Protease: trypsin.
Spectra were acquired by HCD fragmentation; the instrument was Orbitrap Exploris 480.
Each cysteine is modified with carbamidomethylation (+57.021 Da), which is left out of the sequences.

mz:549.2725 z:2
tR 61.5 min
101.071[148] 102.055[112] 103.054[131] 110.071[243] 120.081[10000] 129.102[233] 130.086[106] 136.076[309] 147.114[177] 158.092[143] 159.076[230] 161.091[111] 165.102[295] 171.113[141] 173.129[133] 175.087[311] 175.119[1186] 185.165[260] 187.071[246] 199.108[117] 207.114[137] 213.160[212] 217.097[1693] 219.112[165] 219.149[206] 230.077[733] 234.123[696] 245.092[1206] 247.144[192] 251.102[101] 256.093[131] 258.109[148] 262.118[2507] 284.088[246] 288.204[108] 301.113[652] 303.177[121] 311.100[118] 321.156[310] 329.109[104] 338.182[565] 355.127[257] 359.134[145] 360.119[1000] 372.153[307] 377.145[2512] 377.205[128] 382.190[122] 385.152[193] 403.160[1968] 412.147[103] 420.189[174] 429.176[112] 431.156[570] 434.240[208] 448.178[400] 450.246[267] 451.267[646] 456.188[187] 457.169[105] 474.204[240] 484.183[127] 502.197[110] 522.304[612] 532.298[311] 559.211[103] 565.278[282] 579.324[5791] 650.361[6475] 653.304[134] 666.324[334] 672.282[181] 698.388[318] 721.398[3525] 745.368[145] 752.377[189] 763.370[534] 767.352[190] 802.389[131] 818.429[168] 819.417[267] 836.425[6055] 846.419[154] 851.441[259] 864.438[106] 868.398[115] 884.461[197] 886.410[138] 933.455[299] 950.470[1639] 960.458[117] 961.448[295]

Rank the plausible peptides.
FNDAAGALYR (99%)

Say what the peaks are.
Imm-F = 120.081 | y6 = 650.361 | y8 = 836.425 | y5 = 579.324 | y7 = 721.398 | b3 = 377.145 | b2 = 262.118 | y9 = 950.470 | b2-NH3 = 245.092 | y1 = 175.119 | b3-NH3 = 360.119 | int ND = 230.077 | a2 = 234.123 | int NDA = 301.113 | y3 = 451.267 | y4 = 522.304 | b4-NH3 = 431.156 | y2 = 338.182 | b4 = 448.178 | y2-NH3 = 321.156 | Imm-Y = 136.076 | int NDAA = 372.153 | int DA = 187.071 | int DA-CO = 159.076 | y3-NH3 = 434.240 | a4 = 420.189 | int DAA = 258.109 | b3-H2O = 359.134 | y1-NH3 = 158.092 | b5-NH3 = 502.197 | b6-NH3 = 559.211
Looks chimeric with: TSQMHSITPTDFAGR/3 at m/z 550.26, with y3 = 303.177 | y4 = 450.246 | y6 = 666.324 | y7 = 763.370 | b8 = 886.410